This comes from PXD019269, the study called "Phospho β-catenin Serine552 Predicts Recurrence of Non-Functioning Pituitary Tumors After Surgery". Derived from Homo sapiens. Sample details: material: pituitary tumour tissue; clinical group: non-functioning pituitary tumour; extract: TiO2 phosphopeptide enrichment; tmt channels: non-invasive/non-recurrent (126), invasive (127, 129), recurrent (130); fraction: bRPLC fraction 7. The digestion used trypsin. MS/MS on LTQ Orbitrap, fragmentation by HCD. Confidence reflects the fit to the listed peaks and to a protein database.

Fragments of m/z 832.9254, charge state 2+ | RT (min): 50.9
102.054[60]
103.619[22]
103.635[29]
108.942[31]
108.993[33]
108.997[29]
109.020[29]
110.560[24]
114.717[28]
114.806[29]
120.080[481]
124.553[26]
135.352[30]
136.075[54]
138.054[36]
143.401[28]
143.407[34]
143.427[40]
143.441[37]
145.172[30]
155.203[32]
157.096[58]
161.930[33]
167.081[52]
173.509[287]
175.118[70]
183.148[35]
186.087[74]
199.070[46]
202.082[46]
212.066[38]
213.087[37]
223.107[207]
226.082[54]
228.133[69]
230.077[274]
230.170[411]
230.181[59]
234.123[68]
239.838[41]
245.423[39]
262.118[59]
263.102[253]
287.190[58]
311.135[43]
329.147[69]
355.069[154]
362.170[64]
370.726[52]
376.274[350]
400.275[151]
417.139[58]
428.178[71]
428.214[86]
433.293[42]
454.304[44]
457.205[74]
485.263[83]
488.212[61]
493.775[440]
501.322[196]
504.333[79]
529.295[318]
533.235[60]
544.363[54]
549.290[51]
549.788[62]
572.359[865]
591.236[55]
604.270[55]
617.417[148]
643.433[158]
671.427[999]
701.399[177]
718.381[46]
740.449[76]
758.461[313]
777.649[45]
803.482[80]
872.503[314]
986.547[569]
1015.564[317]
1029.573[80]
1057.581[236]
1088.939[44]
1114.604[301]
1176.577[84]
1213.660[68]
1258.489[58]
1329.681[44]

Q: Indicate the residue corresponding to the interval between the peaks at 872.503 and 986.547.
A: The gap comes to 114.044. The residue that fits is asparagine (N), residue mass 114.043.

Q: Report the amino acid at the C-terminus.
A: Glycine, written G.

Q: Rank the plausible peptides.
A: {"[+229.1629]-GLTAVSNNAGVDNFG": "99%"}

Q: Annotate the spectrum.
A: 671.427 = b5 | 572.359 = b4 | 986.547 = b8 | 120.080 = imm F | 230.170 = tag ion | 872.503 = b7 | 758.461 = b6 | 1114.604 = b10 | 230.077 = internal DN | 1057.581 = b9 | 223.107 = y2 | 501.322 = b3 | 643.433 = a5 | 400.275 = b2 | 740.449 = b6-H2O | 186.087 = internal NA | 228.133 = internal AGV | 329.147 = internal VDN | 234.123 = internal NF-CO | 533.235 = y5-H2O | 262.118 = internal NF | 287.190 = b1 | 157.096 = internal GV | 591.236 = y6-NH3 | 544.363 = a4 | 202.082 = internal SN

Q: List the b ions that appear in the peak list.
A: b1, b2, b3, b4, b5, b6, b7, b8, b9 and b10.